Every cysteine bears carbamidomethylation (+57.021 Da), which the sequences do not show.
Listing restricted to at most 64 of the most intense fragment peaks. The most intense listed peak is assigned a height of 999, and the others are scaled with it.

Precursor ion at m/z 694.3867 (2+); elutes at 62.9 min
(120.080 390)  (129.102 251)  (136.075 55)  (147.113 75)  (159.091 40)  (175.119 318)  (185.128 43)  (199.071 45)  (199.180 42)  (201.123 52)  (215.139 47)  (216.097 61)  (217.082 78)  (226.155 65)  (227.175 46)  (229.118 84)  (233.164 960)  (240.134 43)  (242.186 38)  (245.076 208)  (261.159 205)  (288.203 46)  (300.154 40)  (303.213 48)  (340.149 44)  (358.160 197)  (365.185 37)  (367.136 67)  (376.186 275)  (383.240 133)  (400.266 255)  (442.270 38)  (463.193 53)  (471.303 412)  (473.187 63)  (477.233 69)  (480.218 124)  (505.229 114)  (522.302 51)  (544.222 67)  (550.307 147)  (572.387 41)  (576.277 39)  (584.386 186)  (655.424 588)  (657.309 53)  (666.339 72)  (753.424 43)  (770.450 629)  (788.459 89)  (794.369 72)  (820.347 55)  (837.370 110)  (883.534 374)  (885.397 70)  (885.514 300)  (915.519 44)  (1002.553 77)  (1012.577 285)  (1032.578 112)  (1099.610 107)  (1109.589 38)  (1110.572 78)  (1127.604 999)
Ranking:
#1 FIDELDAIAPKR: secure, 99%
PTMs: none; Calculated monoisotopic mass: 1386.7507 Da; Mass error: +5.9 ppm; From protein: Transitional endoplasmic reticulum ATPase (VCP, P55072); Residues: 302-313
Matched peaks: {"imm. F": 120.080, "y1": 175.119, "internal-AI": 185.128, "internal-ID-CO": 201.123, "internal-DE-CO": 217.082, "internal-PK": 226.155, "internal-ID": 229.118, "a2": 233.164, "internal-DE": 245.076, "b2": 261.159, "internal-LDA": 300.154, "y2": 303.213, "internal-IDE-H2O": 340.149, "internal-IDE": 358.160, "b3": 376.186, "y3-NH3": 383.240, "y3": 400.266, "y8(2+)": 442.270, "y4": 471.303, "internal-DELD": 473.187, "a4": 477.233, "b4": 505.229, "y5": 584.386, "y6": 655.424, "y7-NH3": 753.424, "y7": 770.450, "y8": 883.534, "y9": 1012.577, "y10-H2O": 1109.589, "y10-NH3": 1110.572, "y10": 1127.604}

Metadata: The sample originates from Homo sapiens. Dissociation method: HCD.